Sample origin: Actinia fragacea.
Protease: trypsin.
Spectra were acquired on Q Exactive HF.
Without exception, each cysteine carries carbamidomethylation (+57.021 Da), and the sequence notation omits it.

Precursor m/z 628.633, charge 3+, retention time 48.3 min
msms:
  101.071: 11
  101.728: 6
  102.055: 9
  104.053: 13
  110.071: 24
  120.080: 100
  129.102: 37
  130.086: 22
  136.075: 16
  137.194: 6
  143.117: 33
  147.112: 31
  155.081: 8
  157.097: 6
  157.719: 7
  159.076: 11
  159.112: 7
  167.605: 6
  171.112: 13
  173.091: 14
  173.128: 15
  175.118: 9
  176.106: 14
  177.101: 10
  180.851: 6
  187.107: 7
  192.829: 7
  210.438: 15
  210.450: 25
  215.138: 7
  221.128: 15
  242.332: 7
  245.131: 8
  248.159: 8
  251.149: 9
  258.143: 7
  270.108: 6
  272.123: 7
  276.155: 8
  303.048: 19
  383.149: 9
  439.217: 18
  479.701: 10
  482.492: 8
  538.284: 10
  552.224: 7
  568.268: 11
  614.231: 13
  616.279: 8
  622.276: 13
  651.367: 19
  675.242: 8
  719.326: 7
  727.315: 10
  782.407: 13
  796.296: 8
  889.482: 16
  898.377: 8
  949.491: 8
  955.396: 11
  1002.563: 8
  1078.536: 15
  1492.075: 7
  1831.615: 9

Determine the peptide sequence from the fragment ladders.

The precursor appears at m/z 628.633 with charge 3+; its neutral mass is 1882.877 Da.

y ladder, read from the C-terminal end, beginning with water plus a proton (19.018):
y1 147.112: +128.094 = K
y2 276.155: +129.043 = E
y3 439.217: +163.062 = Y
y4 538.284: +99.067 = V
y5 651.367: +113.083 = L/I
y6 782.407: +131.040 = M
Going from the last y ion to the whole peptide (MH+): 1101.48 = an unresolved gap

b-ion series, N-terminus onward, starting at 1.007 (a proton):
b? 383.149: +382.142 = an unresolved gap
b? 614.231: +231.082 = possibly A + C(+57.02)
b? 727.315: +113.084 = L/I
b? 898.377: +171.062 = possibly G + N
b? 955.396: +57.019 = G

Given the precursor mass, the b ion at 955.396 and the y ion at 782.407 break bonds that are 147.09 apart: F

These steps get as far as {382.142}{231.082}L{171.062}GFMLVYEK, leaving the gaps open. L stands for leucine or isoleucine, which have the same mass.

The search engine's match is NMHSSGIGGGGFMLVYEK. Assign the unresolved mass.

NMH accounts for the 382.142 gap (calc. 382.142).
SSG accounts for the 231.082 gap (calc. 231.086).
GGG accounts for the 171.062 gap (calc. 171.064).
Whole peptide: calculated 1882.871 Da, measured 1882.877.

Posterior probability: 99%
Annotated peaks: 147.112 is y1; 276.155 is y2; 439.217 is y3; 538.284 is y4; 651.367 is y5; 782.407 is y6; 383.149 is b3; 614.231 is b6; 727.315 is b7; 898.377 is b10; 955.396 is b11; 129.102 is y1-H2O; 130.086 is y1-NH3; 258.143 is y2-H2O; 143.117 is int(GI-CO); 171.112 is int(GI); 245.131 is int(ML); 102.055 is immonium E; 104.053 is immonium M; 110.071 is immonium H; 120.080 is immonium F; 136.075 is immonium Y